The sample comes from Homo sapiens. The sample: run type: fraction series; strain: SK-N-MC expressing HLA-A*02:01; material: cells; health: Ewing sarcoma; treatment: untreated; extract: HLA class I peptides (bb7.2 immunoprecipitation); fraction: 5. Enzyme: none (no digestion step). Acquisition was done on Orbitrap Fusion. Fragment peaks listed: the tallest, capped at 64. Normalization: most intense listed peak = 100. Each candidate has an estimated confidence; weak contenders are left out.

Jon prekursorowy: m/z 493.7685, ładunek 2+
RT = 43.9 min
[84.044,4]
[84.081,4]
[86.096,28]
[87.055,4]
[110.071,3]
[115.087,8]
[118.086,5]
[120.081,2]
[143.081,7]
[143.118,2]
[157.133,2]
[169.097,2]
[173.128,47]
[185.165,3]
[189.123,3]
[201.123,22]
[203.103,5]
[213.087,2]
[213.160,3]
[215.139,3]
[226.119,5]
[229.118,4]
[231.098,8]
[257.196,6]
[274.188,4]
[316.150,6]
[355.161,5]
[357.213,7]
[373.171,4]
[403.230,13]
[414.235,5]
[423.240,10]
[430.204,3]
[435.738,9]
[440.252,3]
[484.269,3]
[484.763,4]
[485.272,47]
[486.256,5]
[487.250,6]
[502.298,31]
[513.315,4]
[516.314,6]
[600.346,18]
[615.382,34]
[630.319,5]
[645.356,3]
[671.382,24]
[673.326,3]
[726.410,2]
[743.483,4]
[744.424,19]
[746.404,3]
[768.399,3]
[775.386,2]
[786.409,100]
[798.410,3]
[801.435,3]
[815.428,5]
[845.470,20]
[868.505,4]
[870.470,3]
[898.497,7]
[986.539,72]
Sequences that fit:
* SLDASRPAGL (high, 99%)
Elemental formula: C41H71N13O15
Matched intensity: 40%
Cleavages seen: 6 of 9
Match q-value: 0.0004
Protein: Transcription cofactor vestigial-like protein 4 (VGLL4, Q14135)
Species: Homo sapiens
Stretches of unproven order: S1-L2, P7-A8, G9-L10
Peak identities: 786.409 is y_8, 173.128 is a_2, 86.096 is imm(L/I), 671.382 is y_7, 201.123 is b_2, 600.346 is y_6, 357.213 is y_4, 316.150 is b_3, 226.119 is int. PAG, 630.319 is b_6, 484.763 is p-H2O²⁺, 513.315 is y_5, 430.204 is int. DASR, 189.123 is y_2, 798.410 is b_8, 768.399 is y_8-H2O
Probable second peptide in the scan: AATEIVERV, charge 2, m/z 494.28; its peaks: 118.086 is y_1, 143.081 is b_2, 274.188 is y_2, 373.171 is b_4, 403.230 is y_3, 486.256 is b_5, 502.298 is y_4, 615.382 is y_5, 744.424 is y_6, 845.470 is y_7, 870.470 is b_8